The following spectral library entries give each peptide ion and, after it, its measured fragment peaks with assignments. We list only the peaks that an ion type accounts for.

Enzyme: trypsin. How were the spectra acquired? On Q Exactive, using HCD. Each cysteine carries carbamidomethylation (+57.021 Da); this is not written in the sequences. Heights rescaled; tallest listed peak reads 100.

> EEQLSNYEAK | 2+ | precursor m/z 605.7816
101.0716 44 Imm-Q
102.0556 9 a1
129.1026 13 y1-H2O
130.0867 8 y1-NH3
136.0761 2 Imm-Y
147.1131 15 y1
200.1400 3 y2-H2O
201.1236 5 y2-NH3
218.1503 26 y2
231.0975 21 a2
241.0821 36 b2-H2O
259.0922 10 b2
329.1820 9 y3-H2O
347.1938 12 y3
365.1465 5 int SNY
369.1407 75 b3-H2O
387.1525 12 b3
467.7357 20 y8-H2O²⁺
482.2255 5 b4-H2O
494.1886 6 int SNYE
500.2309 3 b4
510.2572 18 y4
569.2582 2 b5-H2O
587.2620 2 b5
597.2688 2 prec-NH3²⁺
624.2996 18 y5
693.3238 5 y6-H2O
694.3108 6 y6-NH3
711.3314 100 y6
807.3859 2 y7-NH3
824.4162 51 y7
934.4562 2 y8-H2O
935.4484 19 y8-NH3
952.4752 17 y8
Confidence: almost certain

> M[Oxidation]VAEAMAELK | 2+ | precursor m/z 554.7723
102.0554 2 Imm-E
104.0534 1 Imm-M
129.1028 10 y1-H2O
130.0867 7 y1-NH3
147.1129 16 y1
173.0920 1 int AE-CO
183.1129 5 b2-CH4SO
201.0871 5 int AE
203.0848 2 int AM
219.1165 100 a2
242.1863 2 y2-H2O
247.1112 25 b2
254.1506 13 b3-CH4SO
260.1971 18 y2
272.1243 4 int AEA
318.1484 19 b3
332.1290 4 int EAM
371.2290 4 y3-H2O
389.2404 7 y3
403.1647 5 int AEAM
445.2109 1 int MAEL
447.1927 2 b4
460.2784 9 y4
522.7750 16 prec-CH4SO²⁺
546.2640 3 prec-NH3²⁺
591.3174 11 y5
656.3115 3 b7-CH4SO
662.3549 20 y6
773.3874 5 y7-H2O
785.3504 3 b8-CH4SO
791.3979 25 y7
862.4350 76 y8
961.5057 9 y9
Confidence: almost certain